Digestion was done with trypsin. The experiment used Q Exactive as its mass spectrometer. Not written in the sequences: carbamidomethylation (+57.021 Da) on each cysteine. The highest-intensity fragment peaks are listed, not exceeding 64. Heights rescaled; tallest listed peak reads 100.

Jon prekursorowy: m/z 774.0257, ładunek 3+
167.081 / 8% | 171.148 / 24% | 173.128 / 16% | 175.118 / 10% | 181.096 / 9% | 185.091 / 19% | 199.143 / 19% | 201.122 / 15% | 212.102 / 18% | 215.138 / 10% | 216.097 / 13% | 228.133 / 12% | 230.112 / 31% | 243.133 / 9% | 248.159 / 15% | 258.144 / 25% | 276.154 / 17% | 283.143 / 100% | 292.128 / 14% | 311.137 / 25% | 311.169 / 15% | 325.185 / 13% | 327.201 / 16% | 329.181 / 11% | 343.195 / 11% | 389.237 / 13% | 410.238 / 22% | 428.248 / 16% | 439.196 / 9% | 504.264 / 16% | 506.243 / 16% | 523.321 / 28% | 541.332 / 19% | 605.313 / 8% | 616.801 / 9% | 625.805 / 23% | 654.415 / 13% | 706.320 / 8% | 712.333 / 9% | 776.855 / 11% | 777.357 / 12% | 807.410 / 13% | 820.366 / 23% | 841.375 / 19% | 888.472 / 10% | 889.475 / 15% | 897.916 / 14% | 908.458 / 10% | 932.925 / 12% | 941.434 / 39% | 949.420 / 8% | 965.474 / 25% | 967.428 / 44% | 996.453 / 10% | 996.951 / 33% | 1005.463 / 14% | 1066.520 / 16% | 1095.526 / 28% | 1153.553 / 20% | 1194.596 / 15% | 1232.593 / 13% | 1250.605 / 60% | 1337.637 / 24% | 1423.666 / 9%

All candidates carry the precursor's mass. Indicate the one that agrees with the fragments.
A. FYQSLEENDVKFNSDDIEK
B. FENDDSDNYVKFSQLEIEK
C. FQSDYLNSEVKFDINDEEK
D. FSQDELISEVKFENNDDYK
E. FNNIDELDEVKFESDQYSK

Option: A; peptide: FYQSLEENDVKFNSDDIEK.

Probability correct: 99%
Assignments:
276.154	y2
389.237	y3
504.264	y4
706.320	y6
820.366	y7
967.428	y8
1095.526	y9
1194.596	y10
1423.666	y12
712.333	y12^2
776.855	y13^2
841.375	y14^2
897.916	y15^2
941.434	y16^2
1005.463	y17^2
311.137	b2
439.196	b3
258.144	y2-18
949.420	y8-18
932.925	y16-17^2
996.453	y17-18^2
996.951	y17-17^2
283.143	a2
173.128	SL-28 internal
201.122	SL internal
215.138	LE-28 internal
216.097	QS internal
243.133	LE internal
292.128	YQ internal
311.169	QSL-18 internal
329.181	QSL internal
343.195	DVK internal
777.357	y13^2 M+1